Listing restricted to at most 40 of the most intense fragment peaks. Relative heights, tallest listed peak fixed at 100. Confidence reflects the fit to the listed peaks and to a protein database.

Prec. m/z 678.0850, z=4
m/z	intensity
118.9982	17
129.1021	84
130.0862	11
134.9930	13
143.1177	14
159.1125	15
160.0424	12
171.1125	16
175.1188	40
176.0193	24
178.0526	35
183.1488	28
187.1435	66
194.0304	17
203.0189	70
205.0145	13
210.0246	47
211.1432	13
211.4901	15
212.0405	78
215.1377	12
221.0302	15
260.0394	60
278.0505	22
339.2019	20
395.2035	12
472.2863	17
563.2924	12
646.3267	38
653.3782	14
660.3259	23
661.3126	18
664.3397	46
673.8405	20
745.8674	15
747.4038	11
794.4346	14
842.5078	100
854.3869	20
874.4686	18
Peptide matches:
#1 HGLSPATPIQGC[+57.0215]SGPPGSPEEPPRQR (90%)
PTMs: carbamidomethylation on C12
Molecular formula: C114H181N37O38S
Calculated monoisotopic mass: 2708.3089 Da
Precursor mass error: +0.7 ppm
Bonds covered: 9 of 25
Protein match: Testis-specific serine kinase substrate (Tsks, O54887)
Protein positions: 264-289
Taxon: Mus musculus
Measured neutral mass: 2708.311 Da
Residues whose order the peaks leave open: H1-S4, P5-A6, P8-I9, G11-C12, S13-G14, P15-E21, P22-Q25
Peak annotations: {"664.34": "b7", "175.12": "y1", "646.33": "b7-H2O", "854.39": "y16++", "339.20": "PIQ internal", "673.84": "y12++", "874.47": "b9", "745.87": "y14++", "653.38": "y5", "395.20": "b4", "563.29": "b6"}

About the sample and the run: Sample from Mus musculus. The study asks what the late chromatoid body does in elongating mouse spermatids, by identifying proteins that interact with its marker kinase TSSK2. TSSK2 complexes were immunoprecipitated from adult mouse testis lysate in two replicates and compared with a control mouse IgG immunoprecipitation by LC-MS/MS. Protease for the digest: trypsin. For these measurements the instrument was Q Exactive HF and fragmentation was done by HCD.